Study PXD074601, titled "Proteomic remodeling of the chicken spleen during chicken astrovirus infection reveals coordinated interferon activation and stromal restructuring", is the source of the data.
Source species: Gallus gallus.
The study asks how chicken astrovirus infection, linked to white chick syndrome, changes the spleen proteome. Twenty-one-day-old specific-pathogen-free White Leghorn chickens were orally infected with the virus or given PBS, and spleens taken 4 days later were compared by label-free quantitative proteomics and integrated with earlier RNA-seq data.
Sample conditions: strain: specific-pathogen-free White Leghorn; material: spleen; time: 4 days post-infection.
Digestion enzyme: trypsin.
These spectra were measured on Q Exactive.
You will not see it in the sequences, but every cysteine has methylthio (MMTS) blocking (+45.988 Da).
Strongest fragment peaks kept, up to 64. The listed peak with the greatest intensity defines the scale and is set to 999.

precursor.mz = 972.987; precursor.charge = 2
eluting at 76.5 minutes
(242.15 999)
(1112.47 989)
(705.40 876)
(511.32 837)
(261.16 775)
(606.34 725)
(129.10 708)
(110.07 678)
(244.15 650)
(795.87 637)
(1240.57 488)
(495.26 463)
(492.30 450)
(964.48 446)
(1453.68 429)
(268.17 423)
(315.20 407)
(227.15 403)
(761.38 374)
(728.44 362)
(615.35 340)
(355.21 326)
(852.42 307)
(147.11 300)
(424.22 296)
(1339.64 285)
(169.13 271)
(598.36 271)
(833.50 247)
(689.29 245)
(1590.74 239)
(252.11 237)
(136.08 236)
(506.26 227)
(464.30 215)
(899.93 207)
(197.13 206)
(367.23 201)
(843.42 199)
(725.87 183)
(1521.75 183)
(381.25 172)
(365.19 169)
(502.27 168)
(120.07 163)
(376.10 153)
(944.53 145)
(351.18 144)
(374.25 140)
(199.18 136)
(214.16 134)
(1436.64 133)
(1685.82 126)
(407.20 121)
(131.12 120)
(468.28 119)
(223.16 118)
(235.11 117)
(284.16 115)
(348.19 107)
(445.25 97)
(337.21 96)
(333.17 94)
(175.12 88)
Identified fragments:
y1: 147.11
y2: 261.16
y3: 424.22
y4: 495.26
y9: 1112.47
y10: 1240.57
y11: 1339.64
y12: 1453.68
y13: 1590.74
y13++: 795.87
y14++: 852.42
b2: 242.15
b4: 492.30
b5: 606.34
b6: 705.40
b7: 833.50
b12++: 725.87
b13: 1521.75
b13++: 761.38
b15++: 899.93
y12-NH3: 1436.64
y14-H2O: 1685.82
y14-H2O++: 843.42
a2: 214.16
a4: 464.30
parent-NH3++: 964.48
int. AY: 235.11
int. HN: 252.11
int. HNV: 351.18
int. PEC: 376.10
H immonium: 110.07
Y immonium: 136.08
Peptide: LQIHNVKPECLEAYNK (99%)
PTMs: only the fixed ones; Molecular formula: C85H137N23O25S2; Matched intensity: 60%; Cleavages seen: 10 of 15; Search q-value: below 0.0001; Observed mass: 1943.959 Da; Order taken from the database: L1-Q2, P8-E12